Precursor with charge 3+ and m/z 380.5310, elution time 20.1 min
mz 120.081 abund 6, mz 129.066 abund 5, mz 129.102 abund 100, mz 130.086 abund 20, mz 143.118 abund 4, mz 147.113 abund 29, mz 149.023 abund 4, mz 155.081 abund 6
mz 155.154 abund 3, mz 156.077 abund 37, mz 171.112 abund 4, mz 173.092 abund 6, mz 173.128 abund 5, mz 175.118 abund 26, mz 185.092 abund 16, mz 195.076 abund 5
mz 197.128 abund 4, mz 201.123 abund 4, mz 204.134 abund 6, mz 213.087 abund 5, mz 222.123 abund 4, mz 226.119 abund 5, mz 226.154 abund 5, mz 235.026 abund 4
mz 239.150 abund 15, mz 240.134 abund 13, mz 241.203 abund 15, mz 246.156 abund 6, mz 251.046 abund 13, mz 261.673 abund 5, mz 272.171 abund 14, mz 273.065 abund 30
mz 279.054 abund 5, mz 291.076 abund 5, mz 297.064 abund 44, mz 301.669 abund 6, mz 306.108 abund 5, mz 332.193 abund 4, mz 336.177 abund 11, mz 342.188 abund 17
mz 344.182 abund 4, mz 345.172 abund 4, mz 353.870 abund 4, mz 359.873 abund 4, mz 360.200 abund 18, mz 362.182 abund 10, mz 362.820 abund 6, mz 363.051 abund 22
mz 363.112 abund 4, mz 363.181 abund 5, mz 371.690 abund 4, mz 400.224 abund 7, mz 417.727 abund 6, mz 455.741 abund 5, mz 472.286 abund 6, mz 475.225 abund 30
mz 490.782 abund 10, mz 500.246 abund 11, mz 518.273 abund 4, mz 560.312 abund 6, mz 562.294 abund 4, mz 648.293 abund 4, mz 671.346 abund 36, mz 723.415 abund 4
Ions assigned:
m/z 175.118: y1
m/z 185.092: a2
m/z 195.076: b2-H2O
m/z 213.087: b2
m/z 226.119: b4-H2O(2+)
m/z 246.156: y2
m/z 336.177: y6(2+)
m/z 342.188: y3-H2O
m/z 360.200: y3
m/z 400.224: y7(2+)
m/z 455.741: y8-NH3(2+)
m/z 475.225: y4
m/z 671.346: y6
Ranking:
* DPQKPVDNAR - 99%
Molecular formula: C47H78N16O17
Explained intensity: 25%
Bond coverage: 7 of 9
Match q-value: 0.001
Source protein: Filamin-B (FLNB, O75369)
Protein positions: 190-199

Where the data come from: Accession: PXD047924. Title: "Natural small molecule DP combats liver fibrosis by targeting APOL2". The sample comes from Homo sapiens. Recorded for this sample: strain: LX-2; material: hepatic stellate cell lysate (in vitro labeling); comparison: 10 µM DP-PT probe versus 10 µM DP-PT probe plus 50 µM DP. Digestion was done with trypsin. These are HCD spectra acquired on Q Exactive.